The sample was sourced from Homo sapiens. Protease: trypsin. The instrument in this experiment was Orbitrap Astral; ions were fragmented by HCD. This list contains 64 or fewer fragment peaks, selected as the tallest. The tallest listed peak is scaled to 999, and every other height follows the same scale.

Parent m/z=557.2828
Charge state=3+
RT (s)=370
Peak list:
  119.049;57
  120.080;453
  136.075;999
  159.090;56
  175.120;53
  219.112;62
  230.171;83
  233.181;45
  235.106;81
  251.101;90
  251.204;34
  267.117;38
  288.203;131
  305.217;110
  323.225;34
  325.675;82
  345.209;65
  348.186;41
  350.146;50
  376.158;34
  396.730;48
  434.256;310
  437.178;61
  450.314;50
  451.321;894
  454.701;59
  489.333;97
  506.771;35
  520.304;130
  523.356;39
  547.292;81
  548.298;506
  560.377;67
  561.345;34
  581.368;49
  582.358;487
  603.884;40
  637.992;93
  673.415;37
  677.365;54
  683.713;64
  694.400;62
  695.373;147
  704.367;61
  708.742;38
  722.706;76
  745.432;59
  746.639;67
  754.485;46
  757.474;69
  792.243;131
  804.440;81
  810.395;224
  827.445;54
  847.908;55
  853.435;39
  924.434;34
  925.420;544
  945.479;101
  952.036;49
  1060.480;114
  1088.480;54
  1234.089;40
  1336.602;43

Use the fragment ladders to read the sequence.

Precursor: m/z 557.2828; charge: 3+; neutral mass: 1668.827 Da.

From the C-terminus, the y series, with water plus one proton (19.018) as its origin:
y1 451.321: +432.303 = K(+304.21)
y2 582.358: +131.037 = M
y3 745.432: +163.074 = Y
Difference between MH+ and the last y ion: 924.40 = an unresolved gap

Stepping through the b ions from the N-terminus, beginning from a proton (1.007):
b1 434.256: +433.249 = E with the terminal +304.21
b2 548.298: +114.042 = N
b3 695.373: +147.075 = F
b4 810.395: +115.022 = D
b5 925.420: +115.025 = D
b6 1088.480: +163.060 = Y
From the last b ion to the whole peptide (MH+, less water): 563.34 = a gap, perhaps K(+304.21) + M

Peptide match [TMTpro]-ENFDDYMK[TMTpro]; calc. mass 1668.831 Da.

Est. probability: 99%
Ions assigned:
  120.080 Imm-F
  136.075 Imm-Y
  434.256 b1
  451.321 y1
  520.304 a2
  548.298 b2
  582.358 y2
  677.365 b3-H2O
  695.373 b3
  745.432 y3
  810.395 b4
  925.420 b5
  1088.480 b6